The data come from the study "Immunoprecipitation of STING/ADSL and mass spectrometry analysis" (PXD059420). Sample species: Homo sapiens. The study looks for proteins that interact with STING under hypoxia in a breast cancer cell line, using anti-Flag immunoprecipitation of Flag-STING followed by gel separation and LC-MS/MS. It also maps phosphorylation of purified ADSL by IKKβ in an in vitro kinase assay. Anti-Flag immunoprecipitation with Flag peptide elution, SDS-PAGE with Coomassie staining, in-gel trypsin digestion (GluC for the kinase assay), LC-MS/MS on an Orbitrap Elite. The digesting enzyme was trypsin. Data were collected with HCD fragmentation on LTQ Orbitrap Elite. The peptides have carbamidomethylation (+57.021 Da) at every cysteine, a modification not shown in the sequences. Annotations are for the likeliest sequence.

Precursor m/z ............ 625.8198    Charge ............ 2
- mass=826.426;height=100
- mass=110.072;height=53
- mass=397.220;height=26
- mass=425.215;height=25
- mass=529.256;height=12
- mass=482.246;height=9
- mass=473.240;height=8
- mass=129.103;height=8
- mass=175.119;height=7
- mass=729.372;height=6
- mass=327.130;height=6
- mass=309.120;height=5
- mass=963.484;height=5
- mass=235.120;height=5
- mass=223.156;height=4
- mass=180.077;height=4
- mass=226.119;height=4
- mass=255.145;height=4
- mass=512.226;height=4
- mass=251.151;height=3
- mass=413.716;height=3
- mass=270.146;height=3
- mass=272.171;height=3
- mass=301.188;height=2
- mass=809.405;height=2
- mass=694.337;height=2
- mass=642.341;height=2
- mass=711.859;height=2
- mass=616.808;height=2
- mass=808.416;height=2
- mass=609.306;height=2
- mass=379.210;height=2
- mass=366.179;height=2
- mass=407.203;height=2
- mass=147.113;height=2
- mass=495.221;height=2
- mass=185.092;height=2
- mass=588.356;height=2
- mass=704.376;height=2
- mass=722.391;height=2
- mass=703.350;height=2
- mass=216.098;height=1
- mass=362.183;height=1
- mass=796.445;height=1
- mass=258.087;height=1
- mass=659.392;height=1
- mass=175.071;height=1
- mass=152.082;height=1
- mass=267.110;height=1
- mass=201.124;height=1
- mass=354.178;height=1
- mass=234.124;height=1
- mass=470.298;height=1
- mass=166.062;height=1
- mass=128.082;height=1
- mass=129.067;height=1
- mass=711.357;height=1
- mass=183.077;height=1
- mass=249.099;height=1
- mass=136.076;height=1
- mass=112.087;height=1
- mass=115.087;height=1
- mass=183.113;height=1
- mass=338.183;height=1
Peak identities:
m/z 826.426: y7
m/z 110.072: imm H
m/z 397.220: a4
m/z 425.215: b4
m/z 529.256: y4
m/z 482.246: y8 2+
m/z 473.240: y8-H2O 2+
m/z 175.119: y1
m/z 729.372: y6
m/z 963.484: y8
m/z 235.120: internal HP
m/z 223.156: internal LH-CO
m/z 255.145: y2-NH3
m/z 512.226: y4-NH3
m/z 251.151: internal LH
m/z 413.716: y7 2+
m/z 270.146: b3-H2O
m/z 272.171: y2
m/z 809.405: y7-NH3
m/z 642.341: y5
m/z 808.416: y7-H2O
m/z 609.306: b6
m/z 407.203: b4-H2O
m/z 185.092: internal PS
m/z 704.376: b7-H2O
m/z 722.391: b7
m/z 175.071: b2
m/z 201.124: internal SL
m/z 711.357: y6-H2O
m/z 112.087: imm R-NH3
m/z 183.113: internal SL-H2O
m/z 338.183: internal SLH
Top candidate: SSLHPSIPCPR, probability 99%
Modifications: only the fixed ones | Molecular formula: C53H87N17O16S | Explained intensity: 82% | Cleavages seen: 8 of 10 | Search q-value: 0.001 | Source protein: Stimulator of interferon genes protein (STING1, Q86WV6) | Protein positions: 4-14 | Protein's organism: Homo sapiens | Observed mass: 1249.625 Da | Cleavage: one end was not made by the enzyme | Residues the ladder does not order: P8-C9